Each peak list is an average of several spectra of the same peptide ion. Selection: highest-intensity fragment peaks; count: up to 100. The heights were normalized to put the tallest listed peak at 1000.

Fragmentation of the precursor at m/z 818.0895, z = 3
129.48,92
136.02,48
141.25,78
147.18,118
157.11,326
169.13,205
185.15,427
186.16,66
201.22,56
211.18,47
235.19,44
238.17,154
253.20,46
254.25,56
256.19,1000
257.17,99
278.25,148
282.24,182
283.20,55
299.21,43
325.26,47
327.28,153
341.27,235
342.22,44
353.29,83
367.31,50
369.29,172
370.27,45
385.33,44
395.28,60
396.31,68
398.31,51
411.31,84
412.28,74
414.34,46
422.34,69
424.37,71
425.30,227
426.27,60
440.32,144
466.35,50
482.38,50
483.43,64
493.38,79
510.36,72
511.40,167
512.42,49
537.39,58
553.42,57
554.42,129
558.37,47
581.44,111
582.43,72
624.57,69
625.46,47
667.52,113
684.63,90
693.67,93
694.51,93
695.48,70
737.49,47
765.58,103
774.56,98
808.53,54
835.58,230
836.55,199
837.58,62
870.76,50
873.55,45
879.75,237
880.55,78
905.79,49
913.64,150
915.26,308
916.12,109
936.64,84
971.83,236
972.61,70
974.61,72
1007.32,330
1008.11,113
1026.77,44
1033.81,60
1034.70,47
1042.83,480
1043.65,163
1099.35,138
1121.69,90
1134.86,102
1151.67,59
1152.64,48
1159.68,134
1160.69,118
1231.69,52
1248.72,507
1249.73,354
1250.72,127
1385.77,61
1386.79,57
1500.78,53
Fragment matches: y1 +K 147.18 | y2 +M 278.25 | y3 +F 425.30 | y4 +E 554.42 | y7 +PAL 835.58 | y8 +T 936.64 | y10 +SQ 1151.67 | y11 +P 1248.72 | y12 +H 1385.77 | y12^2 693.67 | y13 +D 1500.78 | y16^2 +GSL 879.75 | y17^2 +A 915.26 | y18^2 +L 971.83 | y19^2 +A 1007.32 | y20^2 +A 1042.83 | y21^2 +I 1099.35 | y22^2 +A 1134.86 | b2 +SP 185.15 | b3 +A 256.19 | b4 +I 369.29 | b5 +A 440.32 | b6 +A 511.40 | b7 +L 624.57 | y4-NH3 537.39 | y11-NH3 1231.69 | y12-H2O^2 684.63 | b3-H2O 238.17 | b5-H2O 422.34 | b6-H2O 493.38 | a2 157.11 | a4 341.27 | y5 or a8 667.52 | b4+i 370.27 | y3+i 426.27 | b6+i 512.42 | y10+i 1152.64 | y11+i 1249.73 | y12+i 1386.79
Candidates, best first:
1. SPAIAALAGSLDHPSQTPALEFMK	confident
Mods: none; Calculated mass: 2451.2468 Da; Intensity explained: 60%; Backbone bonds with an ion: 17 of 23

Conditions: Species: Zea mays. Fragmentation type: HCD. The fragment scans are low resolution (about ±0.5 m/z).